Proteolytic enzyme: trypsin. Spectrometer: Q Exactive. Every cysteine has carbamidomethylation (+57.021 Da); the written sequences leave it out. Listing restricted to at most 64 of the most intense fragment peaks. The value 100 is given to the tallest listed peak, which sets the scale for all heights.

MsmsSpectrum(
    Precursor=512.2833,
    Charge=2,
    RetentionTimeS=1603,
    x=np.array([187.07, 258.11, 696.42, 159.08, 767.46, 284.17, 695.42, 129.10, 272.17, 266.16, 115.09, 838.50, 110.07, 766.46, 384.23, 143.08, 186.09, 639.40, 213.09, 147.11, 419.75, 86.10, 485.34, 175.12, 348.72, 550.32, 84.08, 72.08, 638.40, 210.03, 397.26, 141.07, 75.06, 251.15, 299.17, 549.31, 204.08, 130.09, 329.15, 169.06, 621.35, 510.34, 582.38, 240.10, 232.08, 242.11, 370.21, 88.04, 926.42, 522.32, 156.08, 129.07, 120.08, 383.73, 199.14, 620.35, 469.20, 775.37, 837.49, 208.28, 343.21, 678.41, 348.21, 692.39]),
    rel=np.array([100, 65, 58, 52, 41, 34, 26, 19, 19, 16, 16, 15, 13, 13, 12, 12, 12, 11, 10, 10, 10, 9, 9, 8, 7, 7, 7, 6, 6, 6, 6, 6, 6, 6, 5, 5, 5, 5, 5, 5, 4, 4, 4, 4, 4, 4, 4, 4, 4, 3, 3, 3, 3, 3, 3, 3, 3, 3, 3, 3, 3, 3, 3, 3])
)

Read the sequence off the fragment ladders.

The neutral mass calculated from the precursor m/z 512.2833 and charge 2+ is 1022.552 Da.

Reading the y ions from the C-terminus, with water plus a proton (19.018) as the start:
y1 147.11: +128.09 = K
y2 284.17: +137.06 = H
y3 397.26: +113.09 = L/I
y4 510.34: +113.08 = L/I
y? 638.40: +128.06 = a gap, perhaps Q, or A + G
y? 695.42: +57.02 = G
y? 766.46: +71.04 = A
y? 837.49: +71.03 = A
Mass difference, last y ion to MH+: 186.07 = a gap, perhaps W, or A + D, or E + G

b-ion series, N-terminus onward, starting at 1.007 (a proton):
b? 187.07: +186.06 = a gap, perhaps W, or A + D, or E + G
b? 258.11: +71.04 = A
b? 329.15: +71.04 = A

These steps get as far as <186.06>AAG<128.06>LLHK, leaving the gaps open. Mass does not tell L from I, so L stands for either.

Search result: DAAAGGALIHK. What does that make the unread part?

Gap 186.06 -> DA (186.064)
Gap 128.06 -> GA (128.059)
The peptide's calculated mass is 1022.551 Da.

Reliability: almost certain
Ions assigned: 147.11 is y(1) | 284.17 is y(2) | 397.26 is y(3) | 510.34 is y(4) | 638.40 is y(6) | 695.42 is y(7) | 348.21 is y(7)^2 | 766.46 is y(8) | 383.73 is y(8)^2 | 837.49 is y(9) | 187.07 is b(2) | 258.11 is b(3) | 329.15 is b(4) | 129.10 is y(1)-H2O | 130.09 is y(1)-NH3 | 266.16 is y(2)-H2O | 169.06 is b(2)-H2O | 240.10 is b(3)-H2O | 88.04 is a(1) | 159.08 is a(2) | 115.09 is internal AA-CO | 129.07 is internal AG | 143.08 is internal AA | 186.09 is internal AGG | 251.15 is internal IH | 299.17 is internal GGAL | 84.08 is K-NH3 immonium | 86.10 is L/I immonium | 110.07 is H immonium